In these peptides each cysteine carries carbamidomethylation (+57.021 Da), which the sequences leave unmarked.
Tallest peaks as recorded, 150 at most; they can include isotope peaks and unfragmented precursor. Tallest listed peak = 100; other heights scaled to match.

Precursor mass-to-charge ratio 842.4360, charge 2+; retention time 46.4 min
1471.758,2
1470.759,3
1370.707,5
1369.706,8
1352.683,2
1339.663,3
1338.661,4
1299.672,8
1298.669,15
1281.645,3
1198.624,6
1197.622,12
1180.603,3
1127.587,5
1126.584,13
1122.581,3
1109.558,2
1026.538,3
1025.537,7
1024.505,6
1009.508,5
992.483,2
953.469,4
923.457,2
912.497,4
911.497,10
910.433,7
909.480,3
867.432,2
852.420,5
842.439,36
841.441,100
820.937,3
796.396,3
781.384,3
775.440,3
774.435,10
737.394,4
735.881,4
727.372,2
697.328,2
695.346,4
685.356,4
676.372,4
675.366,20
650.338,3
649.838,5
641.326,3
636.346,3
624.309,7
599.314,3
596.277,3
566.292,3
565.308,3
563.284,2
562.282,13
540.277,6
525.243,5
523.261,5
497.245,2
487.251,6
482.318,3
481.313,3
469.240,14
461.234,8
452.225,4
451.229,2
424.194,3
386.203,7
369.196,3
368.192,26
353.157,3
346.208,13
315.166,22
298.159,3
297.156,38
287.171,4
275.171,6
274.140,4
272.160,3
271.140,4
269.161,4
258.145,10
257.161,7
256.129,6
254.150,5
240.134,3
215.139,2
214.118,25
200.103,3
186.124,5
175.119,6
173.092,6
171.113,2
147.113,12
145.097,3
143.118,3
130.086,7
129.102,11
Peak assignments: 147.113 (y_1 +K); 275.171 (y_2 +Q); 346.208 (y_3 +A); 461.234 (y_4 +D); 562.282 (y_5 +T); 675.366 (y_6 +L); 774.435 (y_7 +V); 911.497 (y_8 +H); 1025.537 (y_9 +N); 1126.584 (y_10 +T); 1197.622 (y_11 +A); 599.314 (y_11++); 1298.669 (y_12 +T); 649.838 (y_12++); 1369.706 (y_13 +A); 685.356 (y_13++); 1470.759 (y_14 +T); 735.881 (y_14++); 214.118 (b_2 +[Carbamyl]-GL); 315.166 (b_3 +T); 386.203 (b_4 +A); 487.251 (b_5 +T); 910.433 (b_9); 1009.508 (b_10 +V); 1122.581 (b_11 +L); 1338.661 (b_13 +TD); 129.102 (y_1-H2O); 130.086 (y_1-NH3); 257.161 (y_2-H2O); 258.145 (y_2-NH3); 1109.558 (y_10-NH3); 1180.603 (y_11-NH3); 1281.645 (y_12-NH3); 1352.683 (y_13-NH3); 727.372 (y_14-NH3++); 297.156 (b_3-H2O); 368.192 (b_4-H2O); 469.240 (b_5-H2O); 540.277 (b_6-H2O); 641.326 (b_7-H2O); 992.483 (b_10-NH3); 186.124 (a_2); 287.171 (a_3); 842.439 (p++); 145.097 (int. TA-CO); 173.092 (int. TA); 200.103 (int. AQ); 215.139 (int. LT); 256.129 (int. TAT-H2O); 274.140 (int. TAT); 353.157 (int. TNH); 424.194 (int. ATNH); 452.225 (int. TNHV); 298.159 (b_3-H2O iso1); 369.196 (b_4-H2O iso1); 563.284 (y_5 iso1); 650.338 (y_12++ iso1); 676.372 (y_6 iso1); 775.440 (y_7 iso1); 912.497 (y_8 iso1); 1026.538 (y_9 iso1); 1127.587 (y_10 iso1); 1198.624 (y_11 iso1); 1299.672 (y_12 iso1); 1339.663 (b_13 iso1); 1370.707 (y_13 iso1); 1471.758 (y_14 iso1)
Suggested sequence: [Carbamyl]-GLTATATNHVLTDAQK
ID confidence: 99%
PTMs: carbamylation on the N-terminus
Chemical formula: C70H118N22O26
Precursor error: -0.8 ppm
Share of listed intensity explained: 71%
Backbone bonds with an ion: 14 of 15
Protein: ATP-dependent DNA helicase Q1 (RECQL, P46063)
Protein positions: 252-267
Measured neutral mass: 1682.857 Da

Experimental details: Taxonomy: Homo sapiens. Sample details: clinical group: histologically normal; time: adult; material: CD4+ T cells; extract: basic reversed-phase peptide fractionation; method: basic reversed-phase fractionation, LTQ Orbitrap Elite; fraction: 04. Fragmentation | HCD.